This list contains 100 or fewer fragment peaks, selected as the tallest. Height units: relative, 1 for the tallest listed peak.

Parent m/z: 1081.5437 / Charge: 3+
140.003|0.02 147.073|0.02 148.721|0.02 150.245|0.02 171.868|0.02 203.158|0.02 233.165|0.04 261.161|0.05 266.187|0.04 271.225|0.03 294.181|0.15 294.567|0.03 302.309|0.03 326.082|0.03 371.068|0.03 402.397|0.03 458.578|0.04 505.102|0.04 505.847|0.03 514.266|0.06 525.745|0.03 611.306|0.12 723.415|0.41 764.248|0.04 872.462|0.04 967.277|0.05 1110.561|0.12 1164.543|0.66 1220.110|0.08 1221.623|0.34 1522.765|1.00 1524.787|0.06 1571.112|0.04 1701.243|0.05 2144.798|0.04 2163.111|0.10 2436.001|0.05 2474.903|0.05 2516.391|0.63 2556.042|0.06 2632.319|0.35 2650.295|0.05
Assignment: SETPPVPPPPPYLANYPGFPENGTPGPPISR
Probability correct: 60%
Runners-up: none close
Observed mass: 3241.609 Da
Peak assignments:
mz,ion
723.42,y7
1221.62,y12
1522.77,y15
2632.32,y25
611.31,b6
294.18,PPV internal

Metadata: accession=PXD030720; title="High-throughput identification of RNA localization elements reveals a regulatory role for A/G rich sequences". Origin (species): Mus musculus. Recorded for this sample: material: RNA pull-down eluate from differentiated neuronal cell lysate; extract: desthiobiotinylated RNA affinity purification. The peptides result from digestion with trypsin. Spectra from Q Exactive HF. These are deconvoluted peaks, so an ion of higher charge, the precursor included, can appear at its 1+ m/z.